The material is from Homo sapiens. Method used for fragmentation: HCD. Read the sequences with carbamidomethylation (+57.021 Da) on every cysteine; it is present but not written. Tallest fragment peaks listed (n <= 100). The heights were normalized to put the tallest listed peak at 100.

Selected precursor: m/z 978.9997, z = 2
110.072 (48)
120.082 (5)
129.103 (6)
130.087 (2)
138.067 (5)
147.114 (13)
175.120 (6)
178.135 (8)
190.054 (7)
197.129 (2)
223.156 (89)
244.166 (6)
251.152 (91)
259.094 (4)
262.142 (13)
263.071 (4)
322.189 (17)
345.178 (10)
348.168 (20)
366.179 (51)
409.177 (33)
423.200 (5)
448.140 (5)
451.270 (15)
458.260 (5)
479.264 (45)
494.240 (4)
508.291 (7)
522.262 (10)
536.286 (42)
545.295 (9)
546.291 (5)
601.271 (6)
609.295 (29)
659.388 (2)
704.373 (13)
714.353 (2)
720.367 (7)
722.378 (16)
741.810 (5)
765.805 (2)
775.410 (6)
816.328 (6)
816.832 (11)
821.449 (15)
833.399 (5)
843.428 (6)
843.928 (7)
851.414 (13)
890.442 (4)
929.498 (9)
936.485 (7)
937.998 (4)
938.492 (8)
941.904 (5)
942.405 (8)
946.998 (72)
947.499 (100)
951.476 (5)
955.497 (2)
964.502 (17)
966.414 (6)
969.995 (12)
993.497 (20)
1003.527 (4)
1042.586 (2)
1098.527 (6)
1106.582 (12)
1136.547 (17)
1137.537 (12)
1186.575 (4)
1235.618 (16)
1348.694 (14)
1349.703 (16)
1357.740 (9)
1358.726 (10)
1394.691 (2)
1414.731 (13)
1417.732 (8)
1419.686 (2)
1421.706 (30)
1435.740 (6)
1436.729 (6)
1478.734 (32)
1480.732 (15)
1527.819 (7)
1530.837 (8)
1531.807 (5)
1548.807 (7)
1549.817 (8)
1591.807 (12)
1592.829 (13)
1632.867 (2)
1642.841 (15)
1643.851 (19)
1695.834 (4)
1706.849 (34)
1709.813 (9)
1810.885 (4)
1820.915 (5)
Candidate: HIDLGPSMLGDVLSIM[+15.9949]DK
P(correct): 0.99
Theoretical neutral mass: 1955.9696 Da
Error: +7.8 ppm
Stretches of unproven order: H1-I2, P6-S7, G10-D11
Fragment assignments: 147.114 is y1 +K | 262.142 is y2 +D | 409.177 is y3 +M[+15.9949] | 522.262 is y4 +I | 609.295 is y5 +S | 722.378 is y6 +L | 821.449 is y7 +V | 993.497 is y9 +GD | 1106.582 is y10 +L | 1421.706 is y13 +PSM | 1478.734 is y14 +G | 1591.807 is y15 +L | 1706.849 is y16 +D | 251.152 is b2 +HI | 366.179 is b3 +D | 479.264 is b4 +L | 536.286 is b5 +G | 720.367 is b7 +PS | 851.414 is b8 +M | 964.502 is b9 +L | 1136.547 is b11 +GD | 1235.618 is b12 +V | 1348.694 is b13 +L | 1435.740 is b14 +S | 1548.807 is b15 +I | 1810.885 is b17 +M[+15.9949]D | 129.103 is y1-H2O | 130.087 is y1-NH3 | 345.178 is y3-CH4SO | 458.260 is y4-CH4SO | 545.295 is y5-CH4SO | 704.373 is y6-H2O | 929.498 is y9-CH4SO | 1042.586 is y10-CH4SO | 1414.731 is y14-CH4SO | 1527.819 is y15-CH4SO | 1642.841 is y16-CH4SO | 348.168 is b3-H2O | 833.399 is b8-H2O | 1417.732 is b14-H2O | 223.156 is a2 | 451.270 is a4 | 508.291 is a5 | 946.998 is precursor-CH4SO 2+ | 969.995 is precursor-H2O 2+ | 263.071 is int. M[+15.9949]D | 601.271 is int. PSMLGD | 110.072 is H immonium | 947.499 is precursor-CH4SO 2+ isotope | 1349.703 is b13 isotope | 1549.817 is b15 isotope | 1643.851 is y16-CH4SO isotope